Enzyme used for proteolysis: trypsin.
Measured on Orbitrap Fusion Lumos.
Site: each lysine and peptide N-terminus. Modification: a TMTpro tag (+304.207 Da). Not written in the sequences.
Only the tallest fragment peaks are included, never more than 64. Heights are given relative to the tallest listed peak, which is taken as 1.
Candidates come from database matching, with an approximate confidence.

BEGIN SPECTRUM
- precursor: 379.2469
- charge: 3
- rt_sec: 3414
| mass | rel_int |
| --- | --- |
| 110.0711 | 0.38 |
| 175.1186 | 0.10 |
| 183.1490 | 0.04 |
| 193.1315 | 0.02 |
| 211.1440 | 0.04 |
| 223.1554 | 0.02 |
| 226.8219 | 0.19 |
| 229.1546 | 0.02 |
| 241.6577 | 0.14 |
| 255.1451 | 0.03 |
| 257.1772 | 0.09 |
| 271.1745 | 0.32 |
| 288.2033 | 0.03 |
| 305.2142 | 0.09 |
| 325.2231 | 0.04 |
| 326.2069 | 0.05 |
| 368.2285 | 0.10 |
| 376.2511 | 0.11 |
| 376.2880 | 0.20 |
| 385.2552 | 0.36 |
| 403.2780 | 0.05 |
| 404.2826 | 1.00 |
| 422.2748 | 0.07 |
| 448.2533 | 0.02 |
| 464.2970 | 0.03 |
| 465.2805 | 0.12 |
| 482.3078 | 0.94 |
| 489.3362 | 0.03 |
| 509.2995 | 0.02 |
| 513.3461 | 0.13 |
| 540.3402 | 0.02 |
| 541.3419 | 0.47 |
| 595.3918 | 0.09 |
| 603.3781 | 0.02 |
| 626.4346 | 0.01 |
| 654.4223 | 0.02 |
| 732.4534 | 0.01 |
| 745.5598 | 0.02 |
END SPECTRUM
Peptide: VHLPPLR (confidence 0.99)
PTMs: only the fixed ones
Formula: C47[13C]7H91N13[15N]2O11
Monoisotopic mass: 1134.7198 Da
Precursor mass error: -0.8 ppm
Explained intensity: 85%
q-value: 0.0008
Residues the ladder does not order: none
Assignments: 175.1186 y1, 288.2033 y2, 385.2552 y3, 193.1315 y3^2, 482.3078 y4, 241.6577 y4^2, 595.3918 y5, 732.4534 y6, 404.2826 b1, 541.3419 b2, 271.1745 b2^2, 654.4223 b3, 368.2285 y3-NH3, 464.2970 y4-H2O, 465.2805 y4-NH3, 376.2880 a1, 513.3461 a2, 626.4346 a3, 183.1490 LP-CO internal, 211.1440 LP internal, 110.0711 Imm-H, 305.2142 tag ion